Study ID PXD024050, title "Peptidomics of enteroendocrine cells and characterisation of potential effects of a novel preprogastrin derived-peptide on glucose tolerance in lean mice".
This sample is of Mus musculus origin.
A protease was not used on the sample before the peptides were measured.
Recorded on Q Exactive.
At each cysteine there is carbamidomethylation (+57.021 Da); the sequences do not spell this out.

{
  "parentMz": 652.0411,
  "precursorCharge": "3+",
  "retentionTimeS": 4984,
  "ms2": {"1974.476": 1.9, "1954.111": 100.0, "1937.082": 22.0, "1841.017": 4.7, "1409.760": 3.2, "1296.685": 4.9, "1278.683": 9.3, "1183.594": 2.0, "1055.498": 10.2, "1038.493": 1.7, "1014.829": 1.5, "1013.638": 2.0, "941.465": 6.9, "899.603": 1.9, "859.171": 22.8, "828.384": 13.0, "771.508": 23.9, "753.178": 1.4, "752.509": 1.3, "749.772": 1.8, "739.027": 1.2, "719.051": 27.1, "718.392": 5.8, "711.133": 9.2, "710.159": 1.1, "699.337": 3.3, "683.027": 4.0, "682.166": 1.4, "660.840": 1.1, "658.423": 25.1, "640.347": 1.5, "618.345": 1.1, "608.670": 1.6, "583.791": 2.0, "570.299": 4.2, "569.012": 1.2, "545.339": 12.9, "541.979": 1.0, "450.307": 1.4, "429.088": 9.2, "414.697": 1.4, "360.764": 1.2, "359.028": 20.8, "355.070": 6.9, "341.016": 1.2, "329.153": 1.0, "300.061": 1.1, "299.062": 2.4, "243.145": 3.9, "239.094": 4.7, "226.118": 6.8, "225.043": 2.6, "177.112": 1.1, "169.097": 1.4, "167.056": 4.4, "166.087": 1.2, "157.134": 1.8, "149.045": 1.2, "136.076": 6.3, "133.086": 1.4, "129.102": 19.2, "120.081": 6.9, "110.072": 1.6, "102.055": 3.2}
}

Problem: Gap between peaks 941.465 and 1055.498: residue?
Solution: Observed difference: 114.033. Matching residue: asparagine (N). Residue mass: 114.043.

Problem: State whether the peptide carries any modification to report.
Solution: Nope.

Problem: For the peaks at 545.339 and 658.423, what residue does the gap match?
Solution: Gap: 113.084 | Match: leucine or isoleucine (L/I) | Residue mass: 113.084

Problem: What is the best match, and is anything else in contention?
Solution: AIRNDEELNKLLGRVTI [99%]

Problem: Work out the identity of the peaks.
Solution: [(102.055, "imm(E)"), (157.134, "a2"), (414.697, "b7 2+"), (450.307, "y8 2+"), (545.339, "y5"), (570.299, "b5"), (583.791, "b10-NH3 2+"), (658.423, "y6"), (699.337, "b6"), (771.508, "y7"), (828.384, "b7"), (899.603, "y8"), (941.465, "b8"), (1013.638, "y9"), (1038.493, "b9-NH3"), (1055.498, "b9"), (1183.594, "b10"), (1278.683, "b11-H2O"), (1296.685, "b11"), (1409.760, "b12"), (1954.111, "prec")]

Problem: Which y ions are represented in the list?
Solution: y5, y6, y7, y8 and y9.

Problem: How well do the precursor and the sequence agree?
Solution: Compared with the calculated m/z (652.0409), the error amounts to +0.4 ppm.

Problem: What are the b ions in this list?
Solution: b5, b6, b7, b8, b9, b10, b11 and b12.

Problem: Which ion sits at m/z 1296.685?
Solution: Ion b11 is the peak at m/z 1296.685: the first 11 residues (AIRNDEELNKL), charge 1+.